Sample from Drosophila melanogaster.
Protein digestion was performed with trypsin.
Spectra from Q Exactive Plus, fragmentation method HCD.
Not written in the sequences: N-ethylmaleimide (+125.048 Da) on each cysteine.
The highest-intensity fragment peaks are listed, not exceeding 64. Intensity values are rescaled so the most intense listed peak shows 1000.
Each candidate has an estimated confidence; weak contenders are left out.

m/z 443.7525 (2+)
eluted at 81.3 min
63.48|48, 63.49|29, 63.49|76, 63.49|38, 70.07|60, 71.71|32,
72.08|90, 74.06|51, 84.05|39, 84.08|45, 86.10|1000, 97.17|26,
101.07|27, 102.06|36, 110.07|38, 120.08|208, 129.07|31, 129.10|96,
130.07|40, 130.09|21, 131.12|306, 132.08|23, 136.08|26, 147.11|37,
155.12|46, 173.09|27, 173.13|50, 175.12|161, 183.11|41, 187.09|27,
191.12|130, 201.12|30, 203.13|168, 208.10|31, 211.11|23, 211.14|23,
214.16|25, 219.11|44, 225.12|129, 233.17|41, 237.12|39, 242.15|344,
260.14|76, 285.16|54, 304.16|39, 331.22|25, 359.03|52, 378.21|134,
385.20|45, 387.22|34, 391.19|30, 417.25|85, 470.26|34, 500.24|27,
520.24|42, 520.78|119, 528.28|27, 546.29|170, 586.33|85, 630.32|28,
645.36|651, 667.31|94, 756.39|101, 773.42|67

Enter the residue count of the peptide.
7 residues long.

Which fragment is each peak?
86.10 [imm L/I]; 645.36 [y5]; 242.15 [b2]; 546.29 [y4]; 175.12 [y1]; 378.21 [y6-H2O 2+]; 225.12 [b2-NH3]; 756.39 [y6-NH3]; 72.08 [imm V]; 417.25 [y3]; 773.42 [y6]; 84.05 [imm E-H2O]; 304.16 [y2]; 102.06 [imm E]; 470.26 [b4]; 101.07 [imm Q]; 528.28 [y4-H2O]; 214.16 [a2]

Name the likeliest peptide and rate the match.
* LQVEIER: very strong, 99%